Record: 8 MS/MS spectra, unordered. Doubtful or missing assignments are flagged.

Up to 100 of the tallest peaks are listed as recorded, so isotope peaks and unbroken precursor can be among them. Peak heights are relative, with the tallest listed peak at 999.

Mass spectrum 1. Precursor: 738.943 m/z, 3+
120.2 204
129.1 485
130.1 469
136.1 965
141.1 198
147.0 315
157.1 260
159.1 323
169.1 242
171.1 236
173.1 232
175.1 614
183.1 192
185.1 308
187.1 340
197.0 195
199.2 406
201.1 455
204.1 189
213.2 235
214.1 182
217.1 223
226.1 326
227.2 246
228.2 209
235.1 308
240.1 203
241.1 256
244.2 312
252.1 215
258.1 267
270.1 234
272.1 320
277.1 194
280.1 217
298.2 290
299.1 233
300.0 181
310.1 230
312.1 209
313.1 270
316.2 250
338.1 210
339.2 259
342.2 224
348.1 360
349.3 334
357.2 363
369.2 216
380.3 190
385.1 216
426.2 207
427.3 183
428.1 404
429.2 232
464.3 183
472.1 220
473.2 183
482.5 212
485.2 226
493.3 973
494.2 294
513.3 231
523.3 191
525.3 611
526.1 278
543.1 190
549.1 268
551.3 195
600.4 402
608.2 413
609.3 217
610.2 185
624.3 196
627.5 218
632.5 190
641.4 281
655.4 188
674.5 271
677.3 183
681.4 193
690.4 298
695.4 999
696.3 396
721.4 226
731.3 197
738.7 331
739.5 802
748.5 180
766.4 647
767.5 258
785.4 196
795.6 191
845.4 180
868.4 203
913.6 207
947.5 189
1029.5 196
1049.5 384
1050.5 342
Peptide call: ESVAS(ph)MGADSGDDFASDGSSSR (about even, 60%); else ESVASMGADS(ph)GDDFASDGSSSR (less likely, 25%)
Explained peaks for the first candidate:
120.2 immonium F
199.2 b2-H2O
217.1 b2
316.2 b3
349.3 y3
493.3 y5
494.2 y5 M+1
608.2 y6
609.3 y6 M+1
695.4 y7
696.3 y7 M+1
766.4 y8
767.5 y8 M+1
913.6 y9

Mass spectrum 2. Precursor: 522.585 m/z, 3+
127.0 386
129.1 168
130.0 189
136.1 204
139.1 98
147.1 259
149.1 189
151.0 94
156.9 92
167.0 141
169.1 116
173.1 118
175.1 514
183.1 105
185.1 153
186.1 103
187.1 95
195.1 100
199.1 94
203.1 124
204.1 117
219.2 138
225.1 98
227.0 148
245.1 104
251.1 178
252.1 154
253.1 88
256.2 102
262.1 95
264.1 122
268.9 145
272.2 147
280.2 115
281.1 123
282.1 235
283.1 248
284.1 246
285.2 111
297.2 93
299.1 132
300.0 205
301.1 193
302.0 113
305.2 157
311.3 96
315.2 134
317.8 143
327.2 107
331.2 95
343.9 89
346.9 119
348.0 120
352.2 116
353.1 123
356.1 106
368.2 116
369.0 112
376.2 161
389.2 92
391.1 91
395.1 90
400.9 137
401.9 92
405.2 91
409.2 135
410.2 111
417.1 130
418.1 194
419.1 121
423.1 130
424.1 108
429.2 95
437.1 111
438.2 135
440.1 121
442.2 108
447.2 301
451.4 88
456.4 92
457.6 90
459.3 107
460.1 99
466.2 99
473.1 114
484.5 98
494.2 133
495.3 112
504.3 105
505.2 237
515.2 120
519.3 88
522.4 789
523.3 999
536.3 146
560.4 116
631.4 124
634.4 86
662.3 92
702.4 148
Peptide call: AMPSNS(ph)PVAALAATGK (highly likely, 95%)
Share of listed intensity explained: 19%
Bonds covered: 9 of 15
Explained peaks:
129.1 y1-H2O
147.1 y1
175.1 a2
185.1 b2-H2O
203.1 b2
204.1 y2
282.1 b3-H2O
300.0 b3
305.2 y3
376.2 y4
429.2 y5-H2O
447.2 y5
560.4 y6
631.4 y7 or b13++
702.4 y8

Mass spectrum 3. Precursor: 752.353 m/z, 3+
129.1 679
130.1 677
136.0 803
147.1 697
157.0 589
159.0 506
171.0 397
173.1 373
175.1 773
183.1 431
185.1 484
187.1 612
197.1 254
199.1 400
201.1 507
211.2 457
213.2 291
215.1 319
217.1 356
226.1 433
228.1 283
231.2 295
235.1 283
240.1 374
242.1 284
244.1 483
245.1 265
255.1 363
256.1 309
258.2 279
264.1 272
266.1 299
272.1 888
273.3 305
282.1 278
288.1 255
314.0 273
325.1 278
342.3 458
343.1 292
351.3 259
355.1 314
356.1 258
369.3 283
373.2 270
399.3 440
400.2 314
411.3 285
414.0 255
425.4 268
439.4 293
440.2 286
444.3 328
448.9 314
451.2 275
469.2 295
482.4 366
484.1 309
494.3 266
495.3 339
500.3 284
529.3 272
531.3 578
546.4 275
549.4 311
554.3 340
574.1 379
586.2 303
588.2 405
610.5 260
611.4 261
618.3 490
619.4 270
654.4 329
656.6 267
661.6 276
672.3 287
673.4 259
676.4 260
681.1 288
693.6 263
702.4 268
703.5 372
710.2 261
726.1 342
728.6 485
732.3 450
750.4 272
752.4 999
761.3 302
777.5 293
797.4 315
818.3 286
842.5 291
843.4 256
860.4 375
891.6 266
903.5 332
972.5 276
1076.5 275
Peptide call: unassigned

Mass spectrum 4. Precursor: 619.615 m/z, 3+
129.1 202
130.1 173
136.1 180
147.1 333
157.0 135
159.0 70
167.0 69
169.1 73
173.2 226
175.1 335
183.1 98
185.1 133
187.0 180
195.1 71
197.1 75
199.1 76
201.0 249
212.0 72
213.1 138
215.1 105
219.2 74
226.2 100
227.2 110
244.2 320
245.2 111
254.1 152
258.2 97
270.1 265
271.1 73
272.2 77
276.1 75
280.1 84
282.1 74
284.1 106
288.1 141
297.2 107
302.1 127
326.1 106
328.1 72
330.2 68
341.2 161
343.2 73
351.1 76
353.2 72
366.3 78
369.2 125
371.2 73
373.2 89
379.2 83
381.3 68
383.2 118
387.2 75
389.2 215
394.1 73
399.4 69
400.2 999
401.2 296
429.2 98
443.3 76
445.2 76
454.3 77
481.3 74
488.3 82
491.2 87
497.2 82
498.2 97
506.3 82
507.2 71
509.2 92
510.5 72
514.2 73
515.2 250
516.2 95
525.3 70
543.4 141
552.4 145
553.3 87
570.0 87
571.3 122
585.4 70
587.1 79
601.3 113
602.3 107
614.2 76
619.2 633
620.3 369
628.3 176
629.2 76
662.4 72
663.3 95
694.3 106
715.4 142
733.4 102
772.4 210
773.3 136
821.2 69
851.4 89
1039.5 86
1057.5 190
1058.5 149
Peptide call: SSLAETLDS(ph)TGSLDPQR (about even, 55%); else SSLAETLDST(ph)GSLDPQR (less likely, 30%); else SSLAET(ph)LDSTGSLDPQR (less likely, 5%)
Explained peaks for the first candidate:
147.1 a2
157.0 b2-H2O or y1-H2O
175.1 y1 or b2
288.1 b3
341.2 b4-H2O
383.2 y3-NH3
400.2 y3
401.2 y3 M+1
488.3 b5
497.2 y4-H2O
498.2 y4-NH3
515.2 y4
516.2 y4 M+1
543.4 b10++
628.3 y5
629.2 y5 M+1
715.4 y6
772.4 y7
773.3 y7 M+1

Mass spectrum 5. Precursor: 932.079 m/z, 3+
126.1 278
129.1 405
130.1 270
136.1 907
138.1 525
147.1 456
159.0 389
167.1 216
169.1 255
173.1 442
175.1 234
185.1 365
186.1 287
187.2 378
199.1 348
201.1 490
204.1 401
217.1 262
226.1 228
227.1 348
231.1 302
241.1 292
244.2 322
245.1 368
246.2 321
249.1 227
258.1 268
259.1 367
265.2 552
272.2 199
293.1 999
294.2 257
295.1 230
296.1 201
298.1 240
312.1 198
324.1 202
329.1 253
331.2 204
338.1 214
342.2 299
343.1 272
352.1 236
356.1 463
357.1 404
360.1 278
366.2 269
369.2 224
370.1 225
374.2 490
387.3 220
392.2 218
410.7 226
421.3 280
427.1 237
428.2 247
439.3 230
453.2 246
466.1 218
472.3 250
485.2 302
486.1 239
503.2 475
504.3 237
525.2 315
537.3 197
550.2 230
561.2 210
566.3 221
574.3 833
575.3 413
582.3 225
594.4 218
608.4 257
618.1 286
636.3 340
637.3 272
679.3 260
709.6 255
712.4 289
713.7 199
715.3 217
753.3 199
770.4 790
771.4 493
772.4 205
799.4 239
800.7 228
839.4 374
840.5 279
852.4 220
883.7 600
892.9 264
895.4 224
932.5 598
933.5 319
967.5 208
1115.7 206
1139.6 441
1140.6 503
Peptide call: no confident match

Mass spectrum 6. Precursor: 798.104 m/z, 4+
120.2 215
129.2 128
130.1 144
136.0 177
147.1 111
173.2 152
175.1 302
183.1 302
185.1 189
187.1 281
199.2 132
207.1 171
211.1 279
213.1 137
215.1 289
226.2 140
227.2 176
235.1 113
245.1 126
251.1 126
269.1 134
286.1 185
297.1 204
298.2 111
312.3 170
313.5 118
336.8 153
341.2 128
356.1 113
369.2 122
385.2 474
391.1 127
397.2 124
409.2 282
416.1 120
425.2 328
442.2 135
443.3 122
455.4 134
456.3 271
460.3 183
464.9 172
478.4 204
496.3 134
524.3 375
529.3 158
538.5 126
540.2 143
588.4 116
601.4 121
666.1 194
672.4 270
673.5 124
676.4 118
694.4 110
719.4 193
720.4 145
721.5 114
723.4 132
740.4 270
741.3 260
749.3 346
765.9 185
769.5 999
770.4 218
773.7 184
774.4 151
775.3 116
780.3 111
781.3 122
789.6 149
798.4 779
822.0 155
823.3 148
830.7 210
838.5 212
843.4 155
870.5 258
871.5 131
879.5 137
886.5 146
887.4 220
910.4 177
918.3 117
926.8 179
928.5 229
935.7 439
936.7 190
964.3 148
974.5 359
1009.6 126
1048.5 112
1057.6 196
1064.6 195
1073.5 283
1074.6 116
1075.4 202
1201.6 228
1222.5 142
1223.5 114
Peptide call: FPQDHSESFFPLLTDEHT(ph)EDLQSPHR (about even, 60%); else FPQDHSESFFPLLTDEHTEDLQS(ph)PHR (about even, 40%)
Explained peaks for the first candidate:
175.1 y1
227.2 b2-H2O
245.1 b2
312.3 y2
409.2 y3
464.9 b8++
496.3 y4
538.5 b9++
719.4 y6-H2O
879.5 y14++
910.4 b8-H2O
928.5 b8
935.7 y16-H3PO4++ or y15++
1064.6 y9-H3PO4
1075.4 b9
1201.6 y10-H3PO4
1222.5 b10
1223.5 b10 M+1

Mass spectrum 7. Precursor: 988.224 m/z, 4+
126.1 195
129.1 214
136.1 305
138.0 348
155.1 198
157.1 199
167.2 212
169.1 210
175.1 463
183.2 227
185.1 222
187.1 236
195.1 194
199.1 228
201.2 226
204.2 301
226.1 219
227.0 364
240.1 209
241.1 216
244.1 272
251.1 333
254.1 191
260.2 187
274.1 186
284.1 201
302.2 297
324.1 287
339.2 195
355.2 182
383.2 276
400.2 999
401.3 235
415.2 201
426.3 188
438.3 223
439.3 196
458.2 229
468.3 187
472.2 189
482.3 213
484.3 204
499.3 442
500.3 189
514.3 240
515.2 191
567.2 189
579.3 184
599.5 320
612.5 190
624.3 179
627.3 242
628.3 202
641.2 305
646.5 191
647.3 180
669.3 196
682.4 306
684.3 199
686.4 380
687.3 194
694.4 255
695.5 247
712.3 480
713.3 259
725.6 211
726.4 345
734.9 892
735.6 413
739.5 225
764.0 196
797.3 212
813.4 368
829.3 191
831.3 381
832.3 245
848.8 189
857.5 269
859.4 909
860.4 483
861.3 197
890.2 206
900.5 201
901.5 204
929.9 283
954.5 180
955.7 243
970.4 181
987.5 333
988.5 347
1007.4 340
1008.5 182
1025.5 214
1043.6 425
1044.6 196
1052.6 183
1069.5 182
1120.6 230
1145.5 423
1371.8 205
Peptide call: unidentified

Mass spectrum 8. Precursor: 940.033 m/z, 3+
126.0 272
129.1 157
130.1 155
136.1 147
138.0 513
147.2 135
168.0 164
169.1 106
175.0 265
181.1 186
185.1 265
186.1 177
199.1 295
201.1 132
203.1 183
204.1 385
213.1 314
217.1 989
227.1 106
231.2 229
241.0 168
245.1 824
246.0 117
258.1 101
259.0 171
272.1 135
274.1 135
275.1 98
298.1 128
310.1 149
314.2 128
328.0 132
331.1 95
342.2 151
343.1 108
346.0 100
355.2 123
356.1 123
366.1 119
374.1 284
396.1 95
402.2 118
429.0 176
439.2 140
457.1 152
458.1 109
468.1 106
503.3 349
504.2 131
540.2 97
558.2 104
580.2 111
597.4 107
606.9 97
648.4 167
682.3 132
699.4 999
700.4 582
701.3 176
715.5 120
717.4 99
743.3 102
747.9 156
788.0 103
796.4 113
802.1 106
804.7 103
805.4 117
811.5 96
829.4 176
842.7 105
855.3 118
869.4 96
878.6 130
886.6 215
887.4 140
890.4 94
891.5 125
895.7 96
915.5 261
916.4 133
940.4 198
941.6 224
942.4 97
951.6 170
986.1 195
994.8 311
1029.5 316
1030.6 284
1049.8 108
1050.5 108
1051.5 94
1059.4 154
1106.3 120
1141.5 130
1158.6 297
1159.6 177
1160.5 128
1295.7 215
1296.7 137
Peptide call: DEETEESEYDS(ph)EHENSEPVTNIR (highly likely, 90%); else DEETEES(ph)EYDSEHENSEPVTNIR (less likely, 5%)
Share of listed intensity explained: 38%
Bonds covered: 11 of 22
Explained peaks for the first candidate:
136.1 immonium Y
175.0 y1
217.1 a2
227.1 b2-H2O
245.1 b2
374.1 b3
402.2 y3
457.1 b4-H2O
503.3 y4
504.2 y4 M+1
648.4 y11++
699.4 y6
700.4 y6 M+1
796.4 y13++
811.5 y7-NH3
915.5 y8
916.4 y8 M+1
994.8 y17-H3PO4++
1029.5 y9
1158.6 y10
1159.6 y10 M+1
1295.7 y11
1296.7 y11 M+1

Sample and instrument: Organism of origin: Mus musculus. Data acquired on Orbitrap Fusion Lumos. Fragment tolerance: 0.5 m/z.